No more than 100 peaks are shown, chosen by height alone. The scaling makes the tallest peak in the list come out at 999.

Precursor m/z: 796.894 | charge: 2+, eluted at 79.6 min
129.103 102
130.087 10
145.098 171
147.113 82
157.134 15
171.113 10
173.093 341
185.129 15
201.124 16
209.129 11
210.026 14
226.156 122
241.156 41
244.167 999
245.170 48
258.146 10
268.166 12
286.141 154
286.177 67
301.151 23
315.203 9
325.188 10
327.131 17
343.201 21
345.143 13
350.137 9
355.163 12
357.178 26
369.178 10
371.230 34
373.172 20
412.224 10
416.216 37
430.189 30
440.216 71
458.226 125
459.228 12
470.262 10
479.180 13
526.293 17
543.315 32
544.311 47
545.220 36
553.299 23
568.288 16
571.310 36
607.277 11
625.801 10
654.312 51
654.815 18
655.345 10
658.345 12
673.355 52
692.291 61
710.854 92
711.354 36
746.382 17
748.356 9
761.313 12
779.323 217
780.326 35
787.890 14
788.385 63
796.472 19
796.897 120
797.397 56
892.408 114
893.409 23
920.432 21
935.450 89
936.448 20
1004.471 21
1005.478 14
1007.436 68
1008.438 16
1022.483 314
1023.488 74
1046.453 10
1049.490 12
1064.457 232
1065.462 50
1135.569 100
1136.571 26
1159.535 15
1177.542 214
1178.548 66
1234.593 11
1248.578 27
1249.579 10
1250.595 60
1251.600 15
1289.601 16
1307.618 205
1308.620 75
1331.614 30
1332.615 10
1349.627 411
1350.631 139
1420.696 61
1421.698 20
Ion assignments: 129.103 = y1-H2O, 130.087 = y1-NH3, 145.098 = a2, 147.113 = y1, 157.134 = internal AL-CO, 171.113 = internal LG, 173.093 = b2, 185.129 = internal AL, 201.124 = internal IS, 226.156 = y2-H2O, 244.167 = y2, 245.170 = y2 isotope, 258.146 = internal EK, 268.166 = b3-H2O, 286.141 = internal LGD, 286.177 = b3, 301.151 = internal KGD, 315.203 = a4, 325.188 = b4-H2O, 343.201 = b4, 350.137 = internal SFD, 355.163 = internal DEK-H2O, 357.178 = internal ALGD, 373.172 = internal DEK, 416.216 = y4, 440.216 = b5-H2O, 458.226 = b5, 459.228 = b5 isotope, 479.180 = internal SFDE, 543.315 = a6, 544.311 = y5, 553.299 = b6-H2O, 568.288 = y10++, 571.310 = b6, 625.801 = y11++, 654.312 = y12++, 654.815 = y12++ isotope, 655.345 = y6-H2O, 658.345 = b7, 673.355 = y6, 710.854 = y13++, 711.354 = y13++ isotope, 787.890 = precursor-H2O++, 788.385 = y7, 796.897 = precursor++, 797.397 = precursor++ isotope, 920.432 = b9, 935.450 = y8, 936.448 = y8 isotope, 1004.471 = y9-H2O, 1005.478 = y9-H2O isotope, 1022.483 = y9, 1023.488 = y9 isotope, 1049.490 = b10, 1135.569 = y10, 1136.571 = y10 isotope, 1234.593 = b12, 1250.595 = y11, 1251.600 = y11 isotope, 1289.601 = y12-H2O, 1307.618 = y12, 1308.620 = y12 isotope, 1331.614 = b13-H2O, 1332.615 = b13-H2O isotope, 1349.627 = b13, 1350.631 = b13 isotope, 1420.696 = y13, 1421.698 = y13 isotope
Assignment: TALGDISFDEKGDPK
Estimated probability: 99%
Modified residues: none; Bonds covered: 13 of 14; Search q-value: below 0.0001; Residues whose order the peaks leave open: T1-A2

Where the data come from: Digestion protease: trypsin. MS instrument: Q Exactive.